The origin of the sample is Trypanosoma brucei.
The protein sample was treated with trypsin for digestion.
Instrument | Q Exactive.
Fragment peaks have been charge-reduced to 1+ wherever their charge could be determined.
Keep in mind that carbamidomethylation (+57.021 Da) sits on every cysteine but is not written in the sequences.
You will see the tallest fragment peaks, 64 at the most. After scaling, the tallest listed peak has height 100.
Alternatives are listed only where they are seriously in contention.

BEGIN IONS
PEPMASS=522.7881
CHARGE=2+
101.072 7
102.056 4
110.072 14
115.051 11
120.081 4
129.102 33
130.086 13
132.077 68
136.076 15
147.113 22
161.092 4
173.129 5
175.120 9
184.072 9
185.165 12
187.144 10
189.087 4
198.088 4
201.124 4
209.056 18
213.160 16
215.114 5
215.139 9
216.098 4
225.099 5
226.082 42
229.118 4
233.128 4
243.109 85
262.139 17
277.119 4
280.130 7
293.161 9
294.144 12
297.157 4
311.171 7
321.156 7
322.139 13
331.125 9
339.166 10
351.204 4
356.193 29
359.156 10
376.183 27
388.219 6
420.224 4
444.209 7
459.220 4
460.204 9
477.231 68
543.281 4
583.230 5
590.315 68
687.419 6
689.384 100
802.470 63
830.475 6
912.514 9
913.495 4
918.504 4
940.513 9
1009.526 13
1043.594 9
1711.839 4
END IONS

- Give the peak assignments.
  689.384: y6, 243.109: b2, 477.231: y4, 590.315: y5, 802.470: y7, 226.082: b2-NH3, 129.102: y1-H2O, 356.193: b3, 376.183: y3, 147.113: y1, 262.139: y2, 213.160: int IV, 130.086: y1-NH3, 185.165: int IV-CO, 359.156: y3-NH3, 187.144: int IT-CO, 339.166: b3-NH3, 331.125: int TND, 460.204: y4-NH3, 912.514: y8-H2O, 215.139: int IT, 101.072: Imm-Q, 444.209: int ITND, 225.099: b2-H2O, 215.114: a2, 198.088: int TN-H2O, 459.220: y4-H2O, 216.098: int TN, 913.495: y8-NH3

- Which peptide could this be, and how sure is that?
  NQIVITNDK [near certain, 99%]